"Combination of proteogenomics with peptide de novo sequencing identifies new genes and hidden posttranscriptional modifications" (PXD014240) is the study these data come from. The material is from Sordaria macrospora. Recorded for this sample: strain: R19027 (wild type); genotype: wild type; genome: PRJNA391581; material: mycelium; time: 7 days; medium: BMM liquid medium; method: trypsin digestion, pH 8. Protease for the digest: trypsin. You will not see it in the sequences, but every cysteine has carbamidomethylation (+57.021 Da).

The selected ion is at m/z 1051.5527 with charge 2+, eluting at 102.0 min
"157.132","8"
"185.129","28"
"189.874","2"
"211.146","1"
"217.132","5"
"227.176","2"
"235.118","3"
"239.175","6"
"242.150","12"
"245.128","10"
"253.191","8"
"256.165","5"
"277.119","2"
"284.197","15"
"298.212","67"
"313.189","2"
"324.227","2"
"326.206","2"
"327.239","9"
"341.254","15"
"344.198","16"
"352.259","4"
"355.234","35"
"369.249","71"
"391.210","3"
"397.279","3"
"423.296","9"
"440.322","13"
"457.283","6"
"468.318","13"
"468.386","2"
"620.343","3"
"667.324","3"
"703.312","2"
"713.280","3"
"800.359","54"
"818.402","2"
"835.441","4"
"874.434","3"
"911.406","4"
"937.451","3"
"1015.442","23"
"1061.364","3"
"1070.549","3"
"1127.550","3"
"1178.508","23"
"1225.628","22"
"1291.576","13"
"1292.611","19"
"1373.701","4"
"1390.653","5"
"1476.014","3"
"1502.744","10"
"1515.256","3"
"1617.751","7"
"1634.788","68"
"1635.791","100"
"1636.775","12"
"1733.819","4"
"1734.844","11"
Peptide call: ALLAVPFVLYSQPHGVFED
Est. probability: 99%
Formula: C101H148N22O27 | Precursor mass error: +1.2 ppm | Cleavages seen: 10 of 18 | Protein: IMP-specific 5'-nucleotidase 1 (SMACR_05391, A0A8S8ZNF0) | Protein positions: 25-43 | Taxon: Sordaria macrospora | Order not fixed by the main ion series: A1-L2, P6-F7, S11-Q12, H14-D19
What each peak is:
y6 703.312
y7 800.359
y9 1015.442
y10 1178.508
y11 1291.576
y12 1390.653
y14 1634.788
y15 1733.819
b2 185.129
b3 298.212
b4 369.249
b5 468.318
y8-NH3 911.406
y14-NH3 1617.751
a2 157.132
a4 341.254
a5 440.322
int(PF-CO) 217.132
int(LL) 227.176
int(PH) 235.118
int(PF) 245.128
int(FE) 277.119
int(LAV) 284.197
int(VPF) 344.198
int(PHGV) 391.210
int(LLAV) 397.279
int(PFVL) 457.283
int(PFVLY) 620.343
int(PHGVFE) 667.324
y14 M+1 1635.791